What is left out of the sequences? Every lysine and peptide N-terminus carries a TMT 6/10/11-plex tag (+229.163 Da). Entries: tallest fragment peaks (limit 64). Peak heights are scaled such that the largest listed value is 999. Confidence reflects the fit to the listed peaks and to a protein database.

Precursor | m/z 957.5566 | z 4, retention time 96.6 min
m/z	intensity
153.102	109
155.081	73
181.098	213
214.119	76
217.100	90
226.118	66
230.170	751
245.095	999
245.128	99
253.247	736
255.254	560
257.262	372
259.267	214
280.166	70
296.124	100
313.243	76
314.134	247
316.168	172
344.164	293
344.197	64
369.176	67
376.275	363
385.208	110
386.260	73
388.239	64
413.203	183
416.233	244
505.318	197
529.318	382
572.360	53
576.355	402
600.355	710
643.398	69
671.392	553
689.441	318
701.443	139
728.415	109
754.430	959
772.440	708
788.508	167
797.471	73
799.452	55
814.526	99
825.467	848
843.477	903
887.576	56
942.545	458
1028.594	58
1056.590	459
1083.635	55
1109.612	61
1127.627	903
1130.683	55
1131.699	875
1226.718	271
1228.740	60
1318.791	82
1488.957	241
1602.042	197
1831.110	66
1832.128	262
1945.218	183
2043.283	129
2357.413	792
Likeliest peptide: GELAATAVNAPM[Oxidation]VPSEVLTELKPFVVLAEK (0.99)
Mods: oxidation on M12
Calculated monoisotopic mass: 3826.1774 Da
Mass error: +5.2 ppm
Intensity explained: 80%
Backbone bonds with an ion: 23 of 29
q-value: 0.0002
From protein: D-3-phosphoglycerate dehydrogenase (KIW84_065891, A0A9D4WGM7)
Protein's organism: Pisum sativum
Precursor neutral mass: 3826.197 Da
Residues the ladder does not order: G1-E2, P11-M12, S15-V17, T19-E20, P23-F24
What each peak is: 376.275 y1 +K; 505.318 y2 +E; 576.355 y3 +A; 689.441 y4 +L; 788.508 y5 +V; 887.576 y6 +V; 1131.699 y8 +PF; 1488.957 y9 +K; 1602.042 y10 +L; 1832.128 y12 +TE; 1945.218 y13 +L; 1130.683 y16 2+ +SEV; 2357.413 y17 +P; 1228.740 y18 2+ +V; 416.233 b2 +GE; 529.318 b3 +L; 600.355 b4 +A; 671.392 b5 +A; 772.440 b6 +T; 843.477 b7 +A; 942.545 b8 +V; 1056.590 b9 +N; 1127.627 b10 +A; 280.166 y3-NH3 2+; 754.430 b6-H2O; 825.467 b7-H2O; 1109.612 b10-H2O; 388.239 a2; 572.360 a4; 643.398 a5; 1028.594 a9; 214.119 VN internal; 217.100 PM[Oxidation]-CO internal; 245.095 PM[Oxidation] internal; 245.128 PF internal; 296.124 PSE-H2O internal; 314.134 PSE internal; 344.164 PM[Oxidation]V internal; 344.197 PFV internal; 385.208 ELAA internal; 413.203 VPSE internal; 701.443 TELK internal; 230.170 intact tag

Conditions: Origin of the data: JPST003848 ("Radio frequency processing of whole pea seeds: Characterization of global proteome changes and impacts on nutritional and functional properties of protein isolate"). The biological source of the sample is Lathyrus oleraceus subsp. oleraceus. Sample conditions: material: seed protein isolate. The peptides come from proteins digested with trypsin. Analysis was carried out on Q Exactive.